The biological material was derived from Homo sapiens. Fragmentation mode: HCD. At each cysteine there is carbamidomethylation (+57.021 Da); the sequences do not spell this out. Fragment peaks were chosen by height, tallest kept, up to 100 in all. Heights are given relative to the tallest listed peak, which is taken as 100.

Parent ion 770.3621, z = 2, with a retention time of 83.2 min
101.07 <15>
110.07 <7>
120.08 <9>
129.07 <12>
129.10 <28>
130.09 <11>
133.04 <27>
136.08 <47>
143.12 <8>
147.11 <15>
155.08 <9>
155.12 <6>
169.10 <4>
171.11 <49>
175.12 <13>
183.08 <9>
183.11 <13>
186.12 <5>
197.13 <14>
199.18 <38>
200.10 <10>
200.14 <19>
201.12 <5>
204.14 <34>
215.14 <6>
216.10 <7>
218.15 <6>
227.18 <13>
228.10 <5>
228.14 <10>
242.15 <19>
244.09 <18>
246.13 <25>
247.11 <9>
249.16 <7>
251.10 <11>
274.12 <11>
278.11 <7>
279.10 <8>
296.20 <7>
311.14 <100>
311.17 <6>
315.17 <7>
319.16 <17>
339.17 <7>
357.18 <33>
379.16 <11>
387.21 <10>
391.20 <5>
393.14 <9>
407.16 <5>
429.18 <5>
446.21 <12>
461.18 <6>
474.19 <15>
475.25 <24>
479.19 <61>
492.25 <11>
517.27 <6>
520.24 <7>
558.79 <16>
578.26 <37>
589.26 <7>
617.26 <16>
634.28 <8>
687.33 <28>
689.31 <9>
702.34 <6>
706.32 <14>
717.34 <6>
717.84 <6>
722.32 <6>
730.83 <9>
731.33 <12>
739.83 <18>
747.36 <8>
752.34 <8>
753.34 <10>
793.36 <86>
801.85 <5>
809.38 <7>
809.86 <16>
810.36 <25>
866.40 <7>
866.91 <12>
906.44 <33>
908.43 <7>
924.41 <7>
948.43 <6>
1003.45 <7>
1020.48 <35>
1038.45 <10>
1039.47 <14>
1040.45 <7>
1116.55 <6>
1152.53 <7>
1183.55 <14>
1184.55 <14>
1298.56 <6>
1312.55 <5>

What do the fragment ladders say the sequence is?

The uncharged mass of the precursor at m/z 770.3621 (2+) is 1538.710 Da.

y ions in order from the C-terminus, measured from water plus a proton (19.018):
y1 147.11: +128.09 = K
y2 204.14: +57.03 = G
y3 319.16: +115.02 = D
y4 479.19: +160.03 = C(+57.02)
y5 578.26: +99.07 = V
y6 706.32: +128.06 = Q
y7 793.36: +87.04 = S
y8 906.44: +113.08 = L/I
y9 1020.48: +114.04 = N
y10 1183.55: +163.07 = Y
y11 1298.56: +115.01 = D
Gap between the last y ion and the whole peptide (MH+): 241.16 = tentatively L/I + Q, order unknown

b ladder as read from the N-terminus, with a proton (1.007) as the base:
b2 171.11: +170.10 = tentatively A + V, or G + L/I, order unknown
b3 242.15: +71.04 = A
b4 357.18: +115.03 = D
b5 520.24: +163.06 = Y
b6 634.28: +114.04 = N

Putting the steps together: [gap 170.10]ADYNLSQVCDGK. This is not a full sequence. I and L are not distinguished.

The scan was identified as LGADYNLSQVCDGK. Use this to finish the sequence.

Gap 170.10 -> LG (170.106)
The whole peptide comes to 1538.704 Da, against 1538.710 measured.

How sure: confident, 99%
Labelled peaks:
- immonium Q, 101.07
- y1-H2O, 129.10
- y1-NH3, 130.09
- immonium C(cam), 133.04
- immonium Y, 136.08
- a2, 143.12
- y1, 147.11
- b2, 171.11
- y2-H2O, 186.12
- y2, 204.14
- b3, 242.15
- int GAD, 244.09
- int NLS, 315.17
- y3, 319.16
- b4-H2O, 339.17
- b4, 357.18
- int YNL, 391.20
- int DYN, 393.14
- int GADY, 407.16
- y4-H2O, 461.18
- y4, 479.19
- a5, 492.25
- b5, 520.24
- y5, 578.26
- b6-NH3, 617.26
- b6, 634.28
- y6, 706.32
- y7, 793.36
- y8, 906.44
- y9-NH3, 1003.45
- y9, 1020.48
- y10, 1183.55
- y10 13C, 1184.55
- y11, 1298.56